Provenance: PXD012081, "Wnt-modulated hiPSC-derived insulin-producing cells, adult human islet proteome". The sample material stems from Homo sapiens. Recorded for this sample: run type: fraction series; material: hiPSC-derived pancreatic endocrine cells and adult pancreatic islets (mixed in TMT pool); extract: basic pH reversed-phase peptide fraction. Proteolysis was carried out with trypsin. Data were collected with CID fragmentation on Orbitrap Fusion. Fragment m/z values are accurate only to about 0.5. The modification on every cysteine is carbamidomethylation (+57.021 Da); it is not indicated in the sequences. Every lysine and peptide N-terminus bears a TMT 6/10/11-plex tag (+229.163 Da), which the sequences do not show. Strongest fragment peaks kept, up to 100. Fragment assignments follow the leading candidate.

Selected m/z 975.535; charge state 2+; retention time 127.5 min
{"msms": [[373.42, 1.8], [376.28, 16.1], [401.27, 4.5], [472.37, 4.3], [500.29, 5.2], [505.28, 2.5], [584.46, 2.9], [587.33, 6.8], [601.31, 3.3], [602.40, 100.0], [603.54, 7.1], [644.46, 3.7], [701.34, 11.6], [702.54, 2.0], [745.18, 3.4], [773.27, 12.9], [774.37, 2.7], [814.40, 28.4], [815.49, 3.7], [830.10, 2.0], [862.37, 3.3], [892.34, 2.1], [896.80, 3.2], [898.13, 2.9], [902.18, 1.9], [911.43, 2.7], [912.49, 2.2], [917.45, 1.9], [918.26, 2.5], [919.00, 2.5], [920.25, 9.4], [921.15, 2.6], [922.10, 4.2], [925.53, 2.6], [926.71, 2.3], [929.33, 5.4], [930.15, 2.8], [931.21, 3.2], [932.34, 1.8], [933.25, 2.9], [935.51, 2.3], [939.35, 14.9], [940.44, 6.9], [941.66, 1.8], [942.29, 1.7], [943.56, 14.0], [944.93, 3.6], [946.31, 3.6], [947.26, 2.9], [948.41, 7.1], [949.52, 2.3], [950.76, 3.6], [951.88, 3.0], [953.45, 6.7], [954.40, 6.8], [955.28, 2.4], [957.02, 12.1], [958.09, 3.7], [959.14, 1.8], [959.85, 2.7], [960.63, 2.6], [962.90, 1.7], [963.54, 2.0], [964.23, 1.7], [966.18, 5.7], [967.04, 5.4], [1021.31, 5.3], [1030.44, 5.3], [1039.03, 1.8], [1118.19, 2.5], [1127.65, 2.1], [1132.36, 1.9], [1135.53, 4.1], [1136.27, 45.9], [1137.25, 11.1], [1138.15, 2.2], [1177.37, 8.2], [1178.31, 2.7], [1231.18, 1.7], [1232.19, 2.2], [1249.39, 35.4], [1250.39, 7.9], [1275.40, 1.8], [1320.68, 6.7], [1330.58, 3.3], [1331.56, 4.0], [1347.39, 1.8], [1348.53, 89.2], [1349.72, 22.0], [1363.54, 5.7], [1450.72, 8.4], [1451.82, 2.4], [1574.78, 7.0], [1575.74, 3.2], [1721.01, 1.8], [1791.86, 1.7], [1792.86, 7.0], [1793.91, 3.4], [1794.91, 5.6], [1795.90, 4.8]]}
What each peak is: 376.28 [y1+] | 401.27 [b2+] | 500.29 [b3+] | 505.28 [y2+] | 587.33 [b4+] | 602.40 [y3+] | 603.54 [y3+ isotope] | 701.34 [y4+] | 702.54 [y4+ isotope] | 745.18 [a6+] | 773.27 [b6+] | 774.37 [b6+ isotope] | 814.40 [y5+] | 815.49 [y5+ isotope] | 892.34 [a7+] | 911.43 [y6-H2O+] | 920.25 [b7+] | 921.15 [b7+ isotope] | 929.33 [y6+] | 930.15 [y6+ isotope] | 1021.31 [b8+] | 1030.44 [y7+] | 1136.27 [b9+] | 1137.25 [b9+ isotope] | 1177.37 [y8+] | 1178.31 [y8+ isotope] | 1249.39 [b10+] | 1250.39 [b10+ isotope] | 1330.58 [b11-H2O+] | 1331.56 [b11-NH3+] | 1348.53 [b11+] | 1349.72 [b11+ isotope] | 1363.54 [y10+] | 1450.72 [y11+] | 1451.82 [y11+ isotope] | 1574.78 [b13+] | 1575.74 [b13+ isotope]
Peptide: GNVSGEFTDLVPEK [secure]
Molecular formula: C81[13C]8H142N18[15N]2O28; Intensity explained: 68%; Backbone bonds with an ion: 11 of 13; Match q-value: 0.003; Source protein: Activator of 90 kDa heat shock protein ATPase homolog 1 (AHSA1, O95433); Organism: Homo sapiens; Precursor neutral mass: 1949.055 Da; Stretches of unproven order: G1-N2, G5-E6